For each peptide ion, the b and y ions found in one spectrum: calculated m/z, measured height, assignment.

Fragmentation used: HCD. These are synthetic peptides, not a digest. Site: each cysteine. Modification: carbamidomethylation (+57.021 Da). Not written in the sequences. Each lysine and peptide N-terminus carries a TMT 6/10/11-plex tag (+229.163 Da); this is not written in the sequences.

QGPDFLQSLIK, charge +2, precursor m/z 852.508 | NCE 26
(358.229 : 57) b1
(376.276 : 62) y1
(415.250 : 23) b2
(489.360 : 24) y2
(602.444 : 9) y3
(627.330 : 100) b4
(673.898 : 7) y10^2
(689.476 : 25) y4
(774.398 : 16) b5
(817.534 : 20) y5
(887.482 : 20) b6
(930.619 : 11) y6
(1015.541 : 18) b7
(1077.687 : 79) y7
(1102.573 : 9) b8
(1215.657 : 19) b9
(1289.767 : 18) y9
(1328.741 : 44) b10
(1346.788 : 48) y10

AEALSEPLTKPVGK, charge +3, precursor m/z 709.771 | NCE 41
(301.207 : 24) b1
(376.276 : 12) y1
(430.250 : 50) b2
(433.297 : 41) y2
(493.842 : 8) y5^2
(501.287 : 55) b3
(532.366 : 12) y3
(544.366 : 8) y6^2
(600.908 : 1) y7^2
(614.371 : 39) b4
(629.418 : 100) y4
(649.434 : 17) y8^2
(701.403 : 32) b5
(713.955 : 3) y9^2
(749.948 : 8) b10^2
(757.471 : 3) y10^2
(798.474 : 2) b11^2
(814.013 : 1) y11^2
(830.446 : 41) b6
(848.008 : 1) b12^2
(849.532 : 2) y12^2
(927.498 : 7) b7
(1040.583 : 6) b8
(1087.724 : 3) y6
(1200.808 : 1) y7
(1297.861 : 5) y8

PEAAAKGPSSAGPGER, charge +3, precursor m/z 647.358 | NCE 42
(175.119 : 100) y1
(181.095 : 10) y3^2
(456.266 : 41) b2
(458.236 : 16) y4
(513.821 : 26) b6^2
(515.257 : 17) y5
(527.303 : 26) b3
(542.332 : 21) b7^2
(586.294 : 17) y6
(598.340 : 37) b4
(634.374 : 14) b9^2
(636.349 : 9) y11^2
(669.377 : 25) b5
(671.867 : 10) y12^2
(677.890 : 19) b10^2
(707.386 : 20) y13^2
(713.409 : 21) b11^2
(741.919 : 41) b12^2
(742.905 : 36) y14^2
(760.358 : 11) y8
(818.957 : 13) b14^2
(857.411 : 25) y9
(883.478 : 20) b15^2
(914.433 : 48) y10
(1271.691 : 8) y11

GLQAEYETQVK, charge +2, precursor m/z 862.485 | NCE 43
(287.192 : 98) b1
(376.276 : 91) y1
(400.276 : 82) b2
(475.344 : 36) y2
(528.334 : 100) b3
(599.371 : 45) b4
(603.403 : 14) y3
(704.450 : 20) y4
(728.414 : 68) b5
(833.493 : 8) y5
(891.477 : 23) b6
(996.556 : 7) y6
(1020.520 : 21) b7
(1121.568 : 9) b8
(1125.599 : 3) y7
(1196.636 : 4) y8
(1249.626 : 8) b9
(1348.695 : 2) b10

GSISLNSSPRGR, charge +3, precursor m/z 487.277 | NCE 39
(175.119 : 19) y1
(232.140 : 20) y2
(243.151 : 18) y4^2
(286.667 : 9) y5^2
(287.192 : 7) b1
(330.183 : 14) y6^2
(374.224 : 36) b2
(387.204 : 10) y7^2
(388.242 : 3) y3
(443.746 : 8) y8^2
(485.294 : 12) y4
(543.804 : 7) y10^2
(572.326 : 7) y5
(574.340 : 100) b4
(587.320 : 9) y11^2
(614.846 : 5) b10^2
(659.358 : 5) y6
(687.424 : 25) b5
(773.401 : 7) y7
(801.467 : 8) b6
(886.485 : 2) y8
(888.499 : 2) b7
(973.517 : 4) y9
(975.531 : 1) b8

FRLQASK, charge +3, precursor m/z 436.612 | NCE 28
(232.158 : 6) y2^2
(267.173 : 25) b2^2
(267.676 : 6) y3^2
(323.716 : 6) b3^2
(376.276 : 56) y1
(377.239 : 12) b1
(387.745 : 12) b4^2
(388.247 : 6) y5^2
(463.308 : 100) y2
(466.779 : 12) b6^2
(534.345 : 69) y3
(646.424 : 19) b3
(662.403 : 12) y4
(775.488 : 12) y5

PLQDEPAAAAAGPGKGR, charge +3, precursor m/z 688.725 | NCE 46
(175.119 : 15) y1
(232.140 : 6) y2
(323.714 : 2) y4^2
(327.223 : 5) b1
(372.240 : 10) y5^2
(400.751 : 8) y6^2
(436.269 : 7) y7^2
(440.307 : 46) b2
(471.788 : 3) y8^2
(507.306 : 4) y9^2
(542.825 : 3) y10^2
(568.366 : 38) b3
(626.870 : 11) y12^2
(646.420 : 3) y4
(683.393 : 95) b4
(691.391 : 4) y13^2
(743.473 : 12) y5
(800.494 : 17) y6
(812.435 : 100) b5
(871.531 : 19) y7
(909.488 : 5) b6
(942.568 : 16) y8
(980.525 : 14) b7
(1013.605 : 15) y9
(1051.562 : 7) b8
(1084.642 : 12) y10
(1122.599 : 3) b9
(1155.680 : 7) y11
(1252.732 : 22) y12
(1381.775 : 4) y13

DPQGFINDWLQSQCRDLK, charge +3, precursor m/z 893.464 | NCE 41
(345.197 : 100) b1
(376.276 : 20) y1
(442.250 : 4) b2
(489.360 : 30) y2
(568.308 : 3) y7^2
(570.308 : 13) b3
(604.387 : 9) y3
(627.330 : 14) b4
(688.880 : 4) y9^2
(760.488 : 3) y4
(774.398 : 22) b5
(781.919 : 19) y10^2
(887.482 : 9) b6
(896.454 : 5) y12^2
(952.996 : 3) y13^2
(1001.525 : 3) b7
(1116.552 : 17) b8
(1135.609 : 5) y7
(1167.597 : 7) y17^2
(1263.668 : 3) y8
(1302.632 : 3) b9

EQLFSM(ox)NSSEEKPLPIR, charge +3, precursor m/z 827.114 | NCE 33
(175.119 : 88) y1
(359.213 : 63) b1
(385.256 : 39) y3
(476.829 : 100) y6^2
(487.271 : 47) b2
(541.350 : 42) y7^2
(595.393 : 60) y5
(600.355 : 47) b3
(605.871 : 10) y8^2
(649.388 : 19) y9^2
(692.904 : 15) y10^2
(747.424 : 48) b4
(749.925 : 27) y11^2
(834.456 : 26) b5
(866.959 : 11) y13^2
(940.493 : 12) y14^2
(942.974 : 25) b12^2
(952.651 : 12) y6
(997.035 : 6) y15^2
(1048.043 : 14) b14^2
(1081.693 : 10) y7
(1153.111 : 16) b16^2

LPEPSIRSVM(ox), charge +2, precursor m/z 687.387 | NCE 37
(166.053 : 9) y1
(265.122 : 1) y2
(343.254 : 100) b1
(403.215 : 3) y7^2
(440.307 : 3) b2
(511.813 : 19) b7^2
(555.329 : 11) b8^2
(569.350 : 41) b3
(604.864 : 10) b9^2
(753.434 : 17) b5
(805.424 : 24) y7
(866.518 : 14) b6
(934.466 : 3) y8
(1022.620 : 3) b7
(1031.519 : 51) y9

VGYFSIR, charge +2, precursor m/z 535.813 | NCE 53
(175.119 : 100) y1
(288.203 : 11) y2
(329.239 : 34) b1
(375.235 : 6) y3
(386.260 : 85) b2
(549.323 : 64) b3
(685.367 : 1) y5
(696.392 : 12) b4
(742.388 : 4) y6
(783.424 : 2) b5

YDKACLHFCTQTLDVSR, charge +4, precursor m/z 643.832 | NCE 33
(175.119 : 16) y1
(262.151 : 5) y2
(361.219 : 49) y3
(393.234 : 3) b1
(449.581 : 72) b7^3
(468.781 : 8) b4^2
(476.246 : 24) y4
(498.604 : 20) b8^3
(508.260 : 6) b2
(540.261 : 3) y9^2
(548.797 : 42) b5^2
(551.948 : 34) b9^3
(585.630 : 14) b10^3
(589.330 : 34) y5
(605.339 : 100) b6^2
(613.795 : 4) y10^2
(628.316 : 16) b11^3
(661.999 : 6) b12^3
(673.868 : 85) b7^2
(682.325 : 3) y11^2
(689.022 : 5) y15^3
(690.378 : 45) y6
(727.365 : 4) y16^3
(738.036 : 25) b14^3
(747.402 : 15) b8^2
(818.437 : 21) y7
(919.484 : 43) y8
(1079.515 : 29) y9
(1226.583 : 9) y10